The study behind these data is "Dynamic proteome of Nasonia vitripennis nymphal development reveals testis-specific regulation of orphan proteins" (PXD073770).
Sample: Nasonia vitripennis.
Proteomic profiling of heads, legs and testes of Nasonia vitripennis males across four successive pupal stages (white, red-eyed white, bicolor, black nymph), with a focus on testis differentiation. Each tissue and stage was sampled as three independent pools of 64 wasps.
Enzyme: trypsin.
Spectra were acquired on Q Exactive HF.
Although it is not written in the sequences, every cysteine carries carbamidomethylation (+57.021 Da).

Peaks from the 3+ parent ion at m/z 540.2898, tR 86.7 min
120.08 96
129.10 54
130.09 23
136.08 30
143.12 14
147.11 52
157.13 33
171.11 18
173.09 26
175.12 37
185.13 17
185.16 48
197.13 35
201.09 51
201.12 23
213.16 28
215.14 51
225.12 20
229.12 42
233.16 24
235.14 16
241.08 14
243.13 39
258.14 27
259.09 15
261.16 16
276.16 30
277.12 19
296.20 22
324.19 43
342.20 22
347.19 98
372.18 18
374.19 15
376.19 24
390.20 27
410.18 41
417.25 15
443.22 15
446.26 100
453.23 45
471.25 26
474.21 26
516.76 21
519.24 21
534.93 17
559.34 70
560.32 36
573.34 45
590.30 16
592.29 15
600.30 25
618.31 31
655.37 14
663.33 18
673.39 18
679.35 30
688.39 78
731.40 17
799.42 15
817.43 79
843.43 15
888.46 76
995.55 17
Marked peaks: y1 147.11, y2 276.16, y3 347.19, y4 446.26, y5 559.34, y6 688.39, y7 817.43, y8 888.46, b2 243.13, b3 342.20, b4 471.25, b5 618.31, b6 731.40, y1-H2O 129.10, y1-NH3 130.09, y2-H2O 258.14, y7-H2O 799.42, b2-H2O 225.12, b3-H2O 324.19, b4-H2O 453.23, b5-H2O 600.30, a2 215.14, internal VA-CO 143.12, internal LA-CO 157.13, internal VA 171.11, internal AE-CO 173.09, internal LA 185.13, internal LV-CO 185.16, internal AE 201.09, internal VE-CO 201.12, internal LV 213.16, internal VE 229.12, internal FL-CO 233.16, internal EE-H2O 241.08, internal EE 259.09, internal FL 261.16, internal EF 277.12, internal VEF 376.19, immonium F 120.08
Best match: ELVEFLAEEIVAEK
Confidence: near certain
Modified residues: none | Molecular formula: C74H119N15O25 | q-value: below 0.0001 | Source protein: Complement component 1 Q subcomponent-binding protein, mitochondrial (100117685, A0A7M7LUB5) | Order not fixed by the main ion series: E1-L2